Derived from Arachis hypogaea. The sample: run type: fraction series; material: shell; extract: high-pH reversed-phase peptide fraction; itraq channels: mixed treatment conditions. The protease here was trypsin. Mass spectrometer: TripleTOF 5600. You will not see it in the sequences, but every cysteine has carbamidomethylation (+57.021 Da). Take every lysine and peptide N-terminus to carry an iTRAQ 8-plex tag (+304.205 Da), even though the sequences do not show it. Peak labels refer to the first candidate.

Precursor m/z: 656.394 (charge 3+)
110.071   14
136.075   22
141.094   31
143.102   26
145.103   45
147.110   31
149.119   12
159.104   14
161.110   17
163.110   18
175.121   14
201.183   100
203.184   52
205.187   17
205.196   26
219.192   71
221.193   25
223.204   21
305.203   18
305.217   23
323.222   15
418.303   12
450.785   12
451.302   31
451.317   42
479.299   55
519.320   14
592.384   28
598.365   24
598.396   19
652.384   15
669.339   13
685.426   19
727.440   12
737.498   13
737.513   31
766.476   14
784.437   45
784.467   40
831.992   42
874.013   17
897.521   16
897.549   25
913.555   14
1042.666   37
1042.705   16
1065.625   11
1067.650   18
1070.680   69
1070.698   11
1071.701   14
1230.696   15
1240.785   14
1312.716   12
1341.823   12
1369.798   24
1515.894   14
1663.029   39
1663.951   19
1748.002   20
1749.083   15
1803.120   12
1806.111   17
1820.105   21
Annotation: 451.32 = y1, 598.40 = y2, 727.44 = y3, 784.44 = y4, 897.52 = y5, 1067.65 = y7, 1230.70 = y8, 737.51 = b1, 450.79 = b2²⁺, 479.30 = b3²⁺, 1070.68 = b4, 592.38 = b5²⁺, 1240.79 = b6, 685.43 = b7²⁺, 136.08 = imm. Y
Best candidate: KYGLIGEFK
Assignment confidence: 99%
Elemental formula: C72[13C]21H151N20[15N]3O22 | Monoisotopic mass: 1966.2020 Da | Residues whose order the peaks leave open: none